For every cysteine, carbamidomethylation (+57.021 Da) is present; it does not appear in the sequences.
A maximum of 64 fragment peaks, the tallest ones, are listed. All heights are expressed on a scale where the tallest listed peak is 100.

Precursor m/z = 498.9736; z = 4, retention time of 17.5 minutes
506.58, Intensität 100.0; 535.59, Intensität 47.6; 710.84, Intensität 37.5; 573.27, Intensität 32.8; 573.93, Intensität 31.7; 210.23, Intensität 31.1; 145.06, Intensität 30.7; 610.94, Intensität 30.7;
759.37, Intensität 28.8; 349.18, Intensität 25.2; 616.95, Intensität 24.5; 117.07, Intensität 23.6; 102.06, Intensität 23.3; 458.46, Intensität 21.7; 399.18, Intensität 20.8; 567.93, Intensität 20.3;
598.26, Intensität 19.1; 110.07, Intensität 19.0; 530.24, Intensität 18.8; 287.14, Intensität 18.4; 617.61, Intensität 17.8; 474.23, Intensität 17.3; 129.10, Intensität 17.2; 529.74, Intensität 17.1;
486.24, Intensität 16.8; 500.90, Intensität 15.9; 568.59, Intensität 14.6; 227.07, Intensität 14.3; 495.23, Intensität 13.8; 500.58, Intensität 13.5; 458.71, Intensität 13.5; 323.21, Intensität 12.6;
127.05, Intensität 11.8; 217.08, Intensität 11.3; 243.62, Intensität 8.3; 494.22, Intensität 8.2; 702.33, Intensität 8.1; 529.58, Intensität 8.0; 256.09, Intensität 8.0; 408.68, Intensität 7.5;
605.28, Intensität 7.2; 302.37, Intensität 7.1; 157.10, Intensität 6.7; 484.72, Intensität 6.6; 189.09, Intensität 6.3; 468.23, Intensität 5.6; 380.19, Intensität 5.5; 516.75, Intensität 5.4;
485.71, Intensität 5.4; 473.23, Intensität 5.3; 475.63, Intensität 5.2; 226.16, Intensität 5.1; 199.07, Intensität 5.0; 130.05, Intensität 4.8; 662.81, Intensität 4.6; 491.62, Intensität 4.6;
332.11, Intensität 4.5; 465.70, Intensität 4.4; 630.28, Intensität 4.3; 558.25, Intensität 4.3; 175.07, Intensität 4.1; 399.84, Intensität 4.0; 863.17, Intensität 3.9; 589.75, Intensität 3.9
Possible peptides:
1. GSEDSPPKHAGNNESHSSR, confident
PTMs: none; Formula: C78H121N29O33; Theoretical neutral mass: 1991.8682 Da; Protein match: Phosphatidylserine synthase 1 (PTDSS1, P48651); Species: Homo sapiens; Neutral mass: 1991.865 Da
Marked peaks: {"102.06": "immonium E", "110.07": "immonium H", "117.07": "a2", "127.05": "b2-H2O", "145.06": "b2", "175.07": "SS internal", "189.09": "SE-CO internal", "199.07": "SE-H2O internal", "217.08": "SE internal", "226.16": "PK internal", "243.62": "y4 2+", "256.09": "b3-H2O", "287.14": "y5 2+", "323.21": "PPK internal", "349.18": "y3", "399.18": "y11 3+", "408.68": "y7 2+", "465.70": "y8 2+", "468.23": "y4-H2O", "474.23": "y13 3+", "484.72": "y18 4+", "485.71": "y9-NH3 2+", "486.24": "y4", "494.22": "y9 2+", "506.58": "y14 3+", "529.74": "y10 2+", "535.59": "y15 3+", "573.27": "y5", "573.93": "y16 3+", "589.75": "y11-NH3 2+", "598.26": "y11 2+", "616.95": "y17 3+", "710.84": "y13 2+", "759.37": "y14 2+"}

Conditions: Sample: Homo sapiens. Experimental condition: material: cultured breast cancer cells. Digested with trypsin. For these spectra the fragmentation method was HCD.